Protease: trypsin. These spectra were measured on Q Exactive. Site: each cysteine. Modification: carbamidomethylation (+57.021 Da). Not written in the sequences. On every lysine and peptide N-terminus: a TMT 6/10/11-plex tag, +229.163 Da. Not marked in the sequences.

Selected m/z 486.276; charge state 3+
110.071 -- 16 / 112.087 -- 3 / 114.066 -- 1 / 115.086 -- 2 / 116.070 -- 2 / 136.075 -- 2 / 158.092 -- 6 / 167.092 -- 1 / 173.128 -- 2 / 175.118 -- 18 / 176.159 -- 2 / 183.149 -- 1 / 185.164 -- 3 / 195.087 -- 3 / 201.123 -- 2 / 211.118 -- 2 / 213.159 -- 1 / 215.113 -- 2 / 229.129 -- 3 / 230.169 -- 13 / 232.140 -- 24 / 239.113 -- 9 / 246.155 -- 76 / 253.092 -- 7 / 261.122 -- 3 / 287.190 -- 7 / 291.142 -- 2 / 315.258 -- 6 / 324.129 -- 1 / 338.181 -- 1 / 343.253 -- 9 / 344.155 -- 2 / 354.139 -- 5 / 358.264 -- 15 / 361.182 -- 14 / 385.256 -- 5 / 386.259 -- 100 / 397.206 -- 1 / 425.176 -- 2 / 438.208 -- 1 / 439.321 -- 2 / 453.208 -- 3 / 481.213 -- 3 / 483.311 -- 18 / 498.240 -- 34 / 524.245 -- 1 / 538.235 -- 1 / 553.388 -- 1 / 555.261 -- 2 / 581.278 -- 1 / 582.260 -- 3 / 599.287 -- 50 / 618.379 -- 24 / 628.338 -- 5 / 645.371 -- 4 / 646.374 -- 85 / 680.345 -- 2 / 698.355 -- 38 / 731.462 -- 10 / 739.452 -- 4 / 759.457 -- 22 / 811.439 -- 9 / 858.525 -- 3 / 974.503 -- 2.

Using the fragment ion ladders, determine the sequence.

The neutral mass calculated from the precursor m/z 486.276 and charge 3+ is 1455.806 Da.

y ladder, starting at 19.018 for water plus a proton, read from the C-terminus:
y1 175.118: +156.100 = R
y2 246.155: +71.037 = A
y3 361.182: +115.027 = D
y4 498.240: +137.058 = H
y5 599.287: +101.047 = T
y6 698.355: +99.068 = V
y7 811.439: +113.084 = L/I
y8 974.503: +163.064 = Y
Mass difference, last y ion to MH+: 482.31 = a gap that could be P + R, after taking off the terminal +229.16

b ladder, read from the N-terminal end, beginning with a proton (1.007):
b1 287.190: +286.183 = G with the terminal +229.16
b2 386.259: +99.069 = V
b3 483.311: +97.052 = P
b4 646.374: +163.063 = Y
b5 759.457: +113.083 = L/I
b6 858.525: +99.068 = V

Peptide match GVPYIVTHDAR; calc. mass 1455.804 Da. The masses do not tell L from I, so that choice is not read from the ladders.

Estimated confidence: almost certain
Ion assignments:
110.071 → Imm-H
112.087 → Imm-R-NH3
136.075 → Imm-Y
158.092 → y1-NH3
173.128 → int. VT-CO
175.118 → y1
185.164 → int. IV-CO
201.123 → int. VT
211.118 → int. TH-CO
213.159 → int. IV
229.129 → y2-NH3
230.169 → intact tag
239.113 → int. TH
246.155 → y2
253.092 → int. HD
261.122 → int. PY
287.190 → b1
291.142 → y5-H2O 2+
324.129 → int. HDA
338.181 → int. VTH
344.155 → y3-NH3
354.139 → int. THD
358.264 → a2
361.182 → y3
386.259 → b2
425.176 → int. THDA
453.208 → int. VTHD
481.213 → y4-NH3
483.311 → b3
498.240 → y4
581.278 → y5-H2O
582.260 → y5-NH3
599.287 → y5
618.379 → a4
646.374 → b4
680.345 → y6-H2O
698.355 → y6
731.462 → a5
759.457 → b5
811.439 → y7
858.525 → b6
974.503 → y8